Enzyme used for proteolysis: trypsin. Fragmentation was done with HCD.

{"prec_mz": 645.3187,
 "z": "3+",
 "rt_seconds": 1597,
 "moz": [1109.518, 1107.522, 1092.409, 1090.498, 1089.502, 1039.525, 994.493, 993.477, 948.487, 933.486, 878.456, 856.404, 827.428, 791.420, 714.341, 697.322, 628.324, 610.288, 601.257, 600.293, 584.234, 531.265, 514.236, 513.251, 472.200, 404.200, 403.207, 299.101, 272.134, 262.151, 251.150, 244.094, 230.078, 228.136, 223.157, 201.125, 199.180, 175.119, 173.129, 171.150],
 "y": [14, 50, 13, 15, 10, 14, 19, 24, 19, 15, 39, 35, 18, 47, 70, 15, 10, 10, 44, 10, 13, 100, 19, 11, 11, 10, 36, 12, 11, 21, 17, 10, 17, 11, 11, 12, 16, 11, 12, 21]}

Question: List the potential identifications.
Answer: NKDDQLINDSFIQNNR, firm, 99%

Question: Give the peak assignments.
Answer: 175.119 y1 | 403.207 y3 | 531.265 y4 | 791.420 y6 | 878.456 y7 | 993.477 y8 | 1107.522 y9 | 601.257 b5 | 714.341 b6 | 827.428 b7 | 272.134 y2-NH3 | 513.251 y4-H2O | 514.236 y4-NH3 | 1089.502 y9-H2O | 1090.498 y9-NH3 | 584.234 b5-NH3 | 697.322 b6-NH3 | 228.136 internal IN | 230.078 internal ND | 244.094 internal DQ

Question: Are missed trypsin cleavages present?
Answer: 1, after K2.